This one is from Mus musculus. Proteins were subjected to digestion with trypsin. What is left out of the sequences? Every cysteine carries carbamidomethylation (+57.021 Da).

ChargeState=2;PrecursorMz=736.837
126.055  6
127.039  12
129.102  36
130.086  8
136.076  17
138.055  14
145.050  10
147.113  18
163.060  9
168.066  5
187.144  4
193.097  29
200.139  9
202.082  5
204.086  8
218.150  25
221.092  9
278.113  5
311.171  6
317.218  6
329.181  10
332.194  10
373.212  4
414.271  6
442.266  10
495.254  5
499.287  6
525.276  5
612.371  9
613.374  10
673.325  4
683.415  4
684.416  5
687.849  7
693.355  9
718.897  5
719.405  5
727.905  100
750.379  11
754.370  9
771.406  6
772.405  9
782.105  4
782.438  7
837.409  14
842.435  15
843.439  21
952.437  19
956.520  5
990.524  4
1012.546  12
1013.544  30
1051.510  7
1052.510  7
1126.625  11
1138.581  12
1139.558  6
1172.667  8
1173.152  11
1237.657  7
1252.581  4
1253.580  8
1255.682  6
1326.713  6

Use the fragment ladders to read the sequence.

Given a precursor m/z of 736.837 and a charge of 2+, the neutral mass equals 1471.659 Da.

y series, C-terminal residue first, counted from water plus a proton (19.018):
y1 147.113: +128.095 = K
y2 218.150: +71.037 = A
y3 332.194: +114.044 = N
y4 495.254: +163.060 = Y
y6 693.355: +198.101 = a mass that would fit P + T
y7 750.379: +57.024 = G
y8 837.409: +87.030 = S
y9 952.437: +115.028 = D
y10 1051.510: +99.073 = V
y? 1252.581: +201.071 = a mass that would fit N + S
Intact peptide (MH+) less the final y ion: 220.09 = a mass that would fit G + Y

Stepping through the b ions from the N-terminus, beginning from a proton (1.007):
b2 221.092: +220.085 = a mass that would fit G + Y
b3 278.113: +57.021 = G

Given the precursor mass, the b ion at 278.113 and the y ion at 1051.510 break bonds that are 144.05 apart: a mass that would fit G + S

These singly charged ions give only part of the sequence: {220.085}G{144.05}VDSG{198.101}YNAK.

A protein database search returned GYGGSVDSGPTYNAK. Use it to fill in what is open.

220.085: GY, 220.085 by calculation
144.05: GS, 144.053 by calculation
198.101: PT, 198.100 by calculation
Whole peptide: calculated 1471.658 Da, measured 1471.659.

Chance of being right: 0.99
Fragment matches:
| m/z | ion |
|---|---|
| 129.102 | y1-H2O |
| 193.097 | a2 |
| 218.150 | y2 |
| 952.437 | y9 |
| 147.113 | y1 |
| 136.076 | imm Y |
| 837.409 | y8 |
| 750.379 | y7 |
| 332.194 | y3 |
| 200.139 | y2-H2O |
| 221.092 | b2 |
| 693.355 | y6 |
| 130.086 | y1-NH3 |
| 1052.510 | y10 isotope |
| 1051.510 | y10 |
| 495.254 | y4 |
| 278.113 | b3 |
| 202.082 | internal GGS |
| 1252.581 | y13 |